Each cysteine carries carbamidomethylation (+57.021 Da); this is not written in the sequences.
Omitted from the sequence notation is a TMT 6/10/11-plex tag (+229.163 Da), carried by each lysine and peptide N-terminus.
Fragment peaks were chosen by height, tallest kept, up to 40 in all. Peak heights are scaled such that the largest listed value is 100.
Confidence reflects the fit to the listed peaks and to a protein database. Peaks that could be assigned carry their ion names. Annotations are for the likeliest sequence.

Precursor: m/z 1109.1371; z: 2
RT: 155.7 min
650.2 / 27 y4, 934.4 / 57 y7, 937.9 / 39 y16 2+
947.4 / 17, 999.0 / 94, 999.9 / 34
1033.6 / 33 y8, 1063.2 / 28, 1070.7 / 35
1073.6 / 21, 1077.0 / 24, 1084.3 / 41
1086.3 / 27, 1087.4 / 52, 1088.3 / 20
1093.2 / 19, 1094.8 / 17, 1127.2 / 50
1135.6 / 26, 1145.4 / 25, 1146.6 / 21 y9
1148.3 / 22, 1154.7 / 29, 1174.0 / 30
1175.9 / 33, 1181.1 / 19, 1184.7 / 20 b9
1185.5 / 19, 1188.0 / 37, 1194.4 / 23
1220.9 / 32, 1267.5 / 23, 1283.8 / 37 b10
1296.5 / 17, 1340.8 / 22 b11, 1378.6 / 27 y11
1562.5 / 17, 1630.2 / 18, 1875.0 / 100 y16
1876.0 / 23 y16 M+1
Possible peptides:
* IPTGQLTMIVGQVGCGK (highly likely)
Modifications: only the fixed ones
Formula: C91[13C]8H171N23[15N]2O27S2
Calculated mass: 2216.2427 Da
Mass error: +7.7 ppm
Matched intensity: 32%
Bonds covered: 7 of 16
From protein: ATP-binding cassette sub-family C member 9 (ABCC9, O60706)
Residues: 695-711
Organism: Homo sapiens
Measured neutral mass: 2216.260 Da
Residues whose order the peaks leave open: P2-L6, T7-M8, Q12-V13, G14-K17

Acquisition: Source organism: Homo sapiens. The digestion used trypsin. The fragmentation method was CID, and the measurements were made on Orbitrap Fusion. Fragment masses are of low resolution, good to about 0.5 m/z.